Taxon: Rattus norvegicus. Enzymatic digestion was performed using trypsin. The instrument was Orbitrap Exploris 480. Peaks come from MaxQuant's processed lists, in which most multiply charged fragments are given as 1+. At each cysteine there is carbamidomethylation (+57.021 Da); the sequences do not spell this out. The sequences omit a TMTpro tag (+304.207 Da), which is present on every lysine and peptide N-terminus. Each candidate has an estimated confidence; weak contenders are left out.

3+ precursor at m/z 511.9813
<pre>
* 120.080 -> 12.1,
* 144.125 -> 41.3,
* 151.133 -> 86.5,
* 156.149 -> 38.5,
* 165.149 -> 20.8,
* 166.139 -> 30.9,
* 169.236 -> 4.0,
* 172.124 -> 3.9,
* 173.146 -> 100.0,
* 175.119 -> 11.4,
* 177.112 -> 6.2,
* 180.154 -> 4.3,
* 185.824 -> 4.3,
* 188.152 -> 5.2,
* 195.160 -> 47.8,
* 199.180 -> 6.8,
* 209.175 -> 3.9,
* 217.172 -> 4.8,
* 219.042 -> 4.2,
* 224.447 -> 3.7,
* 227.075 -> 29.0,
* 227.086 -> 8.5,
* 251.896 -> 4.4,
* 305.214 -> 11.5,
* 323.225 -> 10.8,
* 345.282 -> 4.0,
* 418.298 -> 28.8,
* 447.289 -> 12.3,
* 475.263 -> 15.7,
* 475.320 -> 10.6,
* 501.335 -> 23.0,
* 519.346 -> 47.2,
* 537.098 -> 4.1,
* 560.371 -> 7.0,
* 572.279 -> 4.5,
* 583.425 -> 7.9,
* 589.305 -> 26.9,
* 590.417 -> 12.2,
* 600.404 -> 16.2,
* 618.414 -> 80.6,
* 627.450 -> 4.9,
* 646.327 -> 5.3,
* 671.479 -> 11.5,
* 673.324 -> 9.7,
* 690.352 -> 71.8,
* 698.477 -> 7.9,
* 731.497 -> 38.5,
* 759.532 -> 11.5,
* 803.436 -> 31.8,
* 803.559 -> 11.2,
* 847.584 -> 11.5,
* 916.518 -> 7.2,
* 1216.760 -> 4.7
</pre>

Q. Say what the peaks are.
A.
y1	175.119
y4	475.263
y5	589.305
y6	690.352
y7	803.436
y8	916.518
b1	418.298
b2	519.346
b3	618.414
b4	731.497
y5-NH3	572.279
y6-NH3	673.324
b2-H2O	501.335
b3-H2O	600.404
a3	590.417
tag ion	305.214

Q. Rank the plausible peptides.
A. {"LTVLITNSNVR": "99%"}

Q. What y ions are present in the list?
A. y1, y4, y5, y6, y7 and y8.

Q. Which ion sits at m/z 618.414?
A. The peak at m/z 618.414 is assigned to b3, which represents the first 3 residues (LTV), charge 1+.

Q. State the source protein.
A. Galactokinase (Galk1, A0A8I6ARU6), residues 218 to 228.

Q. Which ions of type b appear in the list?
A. b1, b2, b3 and b4.